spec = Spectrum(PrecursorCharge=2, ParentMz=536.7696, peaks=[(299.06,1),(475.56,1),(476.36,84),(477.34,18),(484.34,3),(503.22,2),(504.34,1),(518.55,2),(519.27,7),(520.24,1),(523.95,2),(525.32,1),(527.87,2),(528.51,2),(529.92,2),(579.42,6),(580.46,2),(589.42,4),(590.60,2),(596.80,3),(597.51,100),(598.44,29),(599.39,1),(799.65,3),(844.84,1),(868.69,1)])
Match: EGSPLIPSSW
Confidence: very likely, 90%
Mods: none
Elemental formula: C49H73N11O16
Theoretical neutral mass: 1071.5237 Da
Precursor neutral mass: 1071.525 Da
Order not fixed by the main ion series: E1-S3, P4-L5, P7-W10
Fragment matches:
476.36 y4
477.34 y4 13C
484.34 b5
527.87 p-H2O(2+)
579.42 b6-H2O
580.46 b6-H2O 13C
589.42 y5
590.60 y5 13C
597.51 b6
598.44 b6 13C
799.65 y7

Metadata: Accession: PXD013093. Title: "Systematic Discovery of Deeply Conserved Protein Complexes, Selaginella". Sample species: Selaginella moellendorffii. Protein digestion was performed with trypsin. Acquired on Orbitrap Fusion Lumos. Fragment m/z values are accurate only to about 0.5.